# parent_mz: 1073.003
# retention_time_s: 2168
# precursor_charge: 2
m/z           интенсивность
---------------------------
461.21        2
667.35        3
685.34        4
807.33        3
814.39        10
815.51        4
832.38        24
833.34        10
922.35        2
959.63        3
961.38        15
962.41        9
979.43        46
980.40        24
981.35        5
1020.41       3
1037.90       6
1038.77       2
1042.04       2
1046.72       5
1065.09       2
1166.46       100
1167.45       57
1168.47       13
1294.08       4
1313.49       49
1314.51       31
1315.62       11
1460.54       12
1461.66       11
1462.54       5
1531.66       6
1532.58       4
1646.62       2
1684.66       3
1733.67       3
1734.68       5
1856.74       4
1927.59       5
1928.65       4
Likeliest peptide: GAVLASDAFFPFDDC(+57.02)ATAAAK
Conf.: 99%
Other candidates: none
Mods: carbamidomethylation on C15
Molecular formula: C96H141N23O31S
Calculated mass: 2143.9885 Da
Explained intensity: 86%
Measured neutral mass: 2143.991 Da
Order not shown by the fragments: G1-V3, L4-A5, P11-F12, D14-A16, T17-A18, A19-K21
Assignments: 1166.46 y11; 1167.45 y11 iso1; 1313.49 y12; 979.43 b10; 1314.51 y12 iso1; 832.38 b9; 980.40 b10 iso1; 961.38 b10-H2O; 1460.54 y13; 1461.66 y13 iso1; 833.34 b9 iso1; 814.39 b9-H2O; 962.41 b10-H2O iso1; 1531.66 y14; 1856.74 b18; 685.34 b8; 815.51 b9-H2O iso1; 1532.58 y14 iso1; 667.35 b8-H2O; 1733.67 y16; 959.63 y18^2+; 1684.66 b16; 807.33 y8; 1646.62 y15; 922.35 y9; 461.21 y5

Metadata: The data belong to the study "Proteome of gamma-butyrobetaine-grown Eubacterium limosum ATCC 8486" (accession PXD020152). The sample was obtained from Eubacterium limosum. Sample conditions: strain: ATCC 8486; genome: CP019962.1; material: cells; treatment: gamma-butyrobetaine as growth substrate; dose: 50 mM; medium: defined anaerobic low salt medium. enzyme=trypsin. Note that the instrument was Orbitrap Fusion. Low-resolution MS/MS; allow 0.5 m/z on fragment masses.